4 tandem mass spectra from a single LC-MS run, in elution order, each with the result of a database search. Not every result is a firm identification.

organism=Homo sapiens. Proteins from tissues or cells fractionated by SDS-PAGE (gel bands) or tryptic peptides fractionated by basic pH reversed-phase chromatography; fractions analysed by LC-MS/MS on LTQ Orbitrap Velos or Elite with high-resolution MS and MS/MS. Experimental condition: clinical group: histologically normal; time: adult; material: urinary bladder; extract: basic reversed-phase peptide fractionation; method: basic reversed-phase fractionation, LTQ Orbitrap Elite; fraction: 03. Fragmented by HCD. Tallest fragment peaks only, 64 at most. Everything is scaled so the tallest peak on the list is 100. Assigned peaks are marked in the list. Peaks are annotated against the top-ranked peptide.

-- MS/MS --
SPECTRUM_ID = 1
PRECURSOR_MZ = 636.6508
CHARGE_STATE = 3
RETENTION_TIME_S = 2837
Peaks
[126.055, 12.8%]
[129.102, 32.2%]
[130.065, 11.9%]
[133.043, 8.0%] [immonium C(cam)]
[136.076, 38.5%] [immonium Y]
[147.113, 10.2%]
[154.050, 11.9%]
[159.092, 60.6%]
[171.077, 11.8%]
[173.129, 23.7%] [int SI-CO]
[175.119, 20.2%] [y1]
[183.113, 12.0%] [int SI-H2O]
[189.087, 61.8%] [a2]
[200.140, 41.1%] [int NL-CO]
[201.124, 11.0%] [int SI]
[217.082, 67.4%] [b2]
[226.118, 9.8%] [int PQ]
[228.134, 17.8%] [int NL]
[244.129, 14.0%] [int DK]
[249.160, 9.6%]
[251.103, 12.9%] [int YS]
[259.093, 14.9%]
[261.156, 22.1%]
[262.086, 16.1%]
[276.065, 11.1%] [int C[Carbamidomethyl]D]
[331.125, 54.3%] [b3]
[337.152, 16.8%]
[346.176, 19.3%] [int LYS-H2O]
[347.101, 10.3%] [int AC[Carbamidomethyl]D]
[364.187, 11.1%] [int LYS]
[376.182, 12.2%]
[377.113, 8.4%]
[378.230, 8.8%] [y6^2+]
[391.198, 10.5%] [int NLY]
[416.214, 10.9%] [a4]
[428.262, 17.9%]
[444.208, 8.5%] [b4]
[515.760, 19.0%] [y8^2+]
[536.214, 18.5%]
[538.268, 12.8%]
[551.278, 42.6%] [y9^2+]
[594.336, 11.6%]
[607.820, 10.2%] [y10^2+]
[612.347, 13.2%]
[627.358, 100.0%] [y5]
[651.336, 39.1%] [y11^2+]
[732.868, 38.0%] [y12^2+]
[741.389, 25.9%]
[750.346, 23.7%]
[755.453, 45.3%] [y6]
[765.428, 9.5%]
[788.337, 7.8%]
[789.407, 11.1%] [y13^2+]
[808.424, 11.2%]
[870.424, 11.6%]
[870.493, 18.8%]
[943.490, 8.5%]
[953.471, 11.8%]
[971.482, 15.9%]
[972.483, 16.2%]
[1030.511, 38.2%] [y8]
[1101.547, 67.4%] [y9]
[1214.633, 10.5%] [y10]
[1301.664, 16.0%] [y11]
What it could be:
  SENLYSIAC[Carbamidomethyl]DKPQQVR (99%)

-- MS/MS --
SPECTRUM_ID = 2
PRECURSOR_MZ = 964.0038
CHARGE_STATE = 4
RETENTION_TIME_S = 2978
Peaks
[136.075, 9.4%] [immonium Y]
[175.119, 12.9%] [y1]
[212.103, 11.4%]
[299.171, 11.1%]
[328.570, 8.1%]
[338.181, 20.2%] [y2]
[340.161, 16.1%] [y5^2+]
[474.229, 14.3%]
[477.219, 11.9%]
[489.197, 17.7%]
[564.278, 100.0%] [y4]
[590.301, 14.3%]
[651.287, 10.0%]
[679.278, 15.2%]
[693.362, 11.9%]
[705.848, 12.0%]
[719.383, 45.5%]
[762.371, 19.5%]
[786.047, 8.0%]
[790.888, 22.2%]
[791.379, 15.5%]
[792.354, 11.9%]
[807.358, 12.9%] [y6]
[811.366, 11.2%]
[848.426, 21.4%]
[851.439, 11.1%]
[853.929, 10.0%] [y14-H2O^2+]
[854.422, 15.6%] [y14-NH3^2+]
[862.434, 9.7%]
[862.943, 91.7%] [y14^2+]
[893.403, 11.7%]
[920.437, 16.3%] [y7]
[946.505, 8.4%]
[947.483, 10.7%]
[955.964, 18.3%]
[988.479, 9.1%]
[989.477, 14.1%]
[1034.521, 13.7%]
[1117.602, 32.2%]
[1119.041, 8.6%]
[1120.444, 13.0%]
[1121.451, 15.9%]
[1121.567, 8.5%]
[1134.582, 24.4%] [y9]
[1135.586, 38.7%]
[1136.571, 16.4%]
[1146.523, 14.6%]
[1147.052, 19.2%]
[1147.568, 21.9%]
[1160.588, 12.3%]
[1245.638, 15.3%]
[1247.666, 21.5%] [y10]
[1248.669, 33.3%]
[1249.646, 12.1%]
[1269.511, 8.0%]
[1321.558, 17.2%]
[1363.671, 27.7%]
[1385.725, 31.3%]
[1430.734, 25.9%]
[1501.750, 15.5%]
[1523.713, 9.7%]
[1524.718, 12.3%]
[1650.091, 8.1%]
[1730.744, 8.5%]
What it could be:
  QFRRLLTQENRRVTKSDPN[Deamidated]QHLTIIQDPEYR (35%)
  QFRRLLTQENRRVTKSDPNQ[Deamidated]HLTIIQDPEYR (20%)
  QFRRLLTQEN[Deamidated]RRVTKSDPNQHLTIIQDPEYR (15%)
  QFRRLLTQ[Deamidated]ENRRVTKSDPNQHLTIIQDPEYR (10%)
  something unlisted (20%)

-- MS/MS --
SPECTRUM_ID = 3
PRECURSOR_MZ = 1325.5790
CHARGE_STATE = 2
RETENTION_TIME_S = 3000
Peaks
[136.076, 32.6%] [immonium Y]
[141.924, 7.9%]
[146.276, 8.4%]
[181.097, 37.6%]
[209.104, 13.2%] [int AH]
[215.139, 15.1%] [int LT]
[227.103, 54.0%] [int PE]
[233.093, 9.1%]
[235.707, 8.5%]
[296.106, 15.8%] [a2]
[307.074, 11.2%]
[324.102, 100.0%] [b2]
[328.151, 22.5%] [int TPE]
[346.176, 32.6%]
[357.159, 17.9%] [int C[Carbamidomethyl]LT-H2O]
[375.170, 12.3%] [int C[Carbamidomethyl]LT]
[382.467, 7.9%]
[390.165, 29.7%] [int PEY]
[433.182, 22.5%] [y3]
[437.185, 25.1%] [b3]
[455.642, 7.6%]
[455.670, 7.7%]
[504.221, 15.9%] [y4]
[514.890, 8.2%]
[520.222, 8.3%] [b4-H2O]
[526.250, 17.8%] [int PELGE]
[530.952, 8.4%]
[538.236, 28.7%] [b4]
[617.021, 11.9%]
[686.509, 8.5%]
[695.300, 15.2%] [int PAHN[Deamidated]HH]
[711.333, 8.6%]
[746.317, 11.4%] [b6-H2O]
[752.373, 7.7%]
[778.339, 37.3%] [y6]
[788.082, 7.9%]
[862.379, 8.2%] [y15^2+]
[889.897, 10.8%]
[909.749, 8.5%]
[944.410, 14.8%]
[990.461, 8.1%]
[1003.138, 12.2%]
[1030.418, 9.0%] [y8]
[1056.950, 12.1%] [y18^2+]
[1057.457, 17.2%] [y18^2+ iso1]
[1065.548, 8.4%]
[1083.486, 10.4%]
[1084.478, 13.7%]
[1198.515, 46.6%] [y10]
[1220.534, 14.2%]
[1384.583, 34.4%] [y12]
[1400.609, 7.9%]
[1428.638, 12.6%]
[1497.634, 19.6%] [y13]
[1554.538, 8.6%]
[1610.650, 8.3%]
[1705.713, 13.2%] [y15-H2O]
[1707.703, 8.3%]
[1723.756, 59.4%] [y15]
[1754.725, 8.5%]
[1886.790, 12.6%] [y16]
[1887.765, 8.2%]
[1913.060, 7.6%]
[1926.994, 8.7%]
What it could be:
  YC[Carbamidomethyl]LTPEYPELGEPAHN[Deamidated]HHAHNY (99%)

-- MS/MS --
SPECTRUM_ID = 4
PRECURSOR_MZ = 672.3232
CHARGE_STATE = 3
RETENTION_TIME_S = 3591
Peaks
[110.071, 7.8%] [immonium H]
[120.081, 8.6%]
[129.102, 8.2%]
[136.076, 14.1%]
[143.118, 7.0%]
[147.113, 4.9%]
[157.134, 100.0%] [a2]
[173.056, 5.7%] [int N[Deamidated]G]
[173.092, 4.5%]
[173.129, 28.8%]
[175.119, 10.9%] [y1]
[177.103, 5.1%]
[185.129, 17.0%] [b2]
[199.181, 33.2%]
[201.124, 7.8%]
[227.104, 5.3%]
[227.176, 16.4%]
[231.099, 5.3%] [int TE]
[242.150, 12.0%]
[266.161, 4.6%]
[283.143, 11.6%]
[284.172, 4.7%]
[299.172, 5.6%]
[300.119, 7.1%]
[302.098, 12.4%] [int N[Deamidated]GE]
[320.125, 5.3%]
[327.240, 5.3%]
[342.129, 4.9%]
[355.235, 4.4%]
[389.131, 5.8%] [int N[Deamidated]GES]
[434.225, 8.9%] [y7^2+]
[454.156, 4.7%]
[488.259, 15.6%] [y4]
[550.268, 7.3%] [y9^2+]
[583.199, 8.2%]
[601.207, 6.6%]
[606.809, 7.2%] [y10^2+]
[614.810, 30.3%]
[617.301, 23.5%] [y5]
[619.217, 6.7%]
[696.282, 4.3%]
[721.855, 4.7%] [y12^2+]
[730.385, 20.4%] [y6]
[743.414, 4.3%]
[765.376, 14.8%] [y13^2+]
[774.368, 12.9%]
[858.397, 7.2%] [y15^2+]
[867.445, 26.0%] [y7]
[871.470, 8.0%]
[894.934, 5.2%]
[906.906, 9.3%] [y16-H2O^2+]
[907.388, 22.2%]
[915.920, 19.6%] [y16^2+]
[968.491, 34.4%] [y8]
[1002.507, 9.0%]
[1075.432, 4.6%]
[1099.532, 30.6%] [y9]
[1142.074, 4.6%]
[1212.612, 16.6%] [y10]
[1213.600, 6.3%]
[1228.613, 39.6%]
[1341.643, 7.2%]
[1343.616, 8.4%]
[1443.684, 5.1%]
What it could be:
  AIN[Deamidated]GESTELMTHLEAQNR (99%)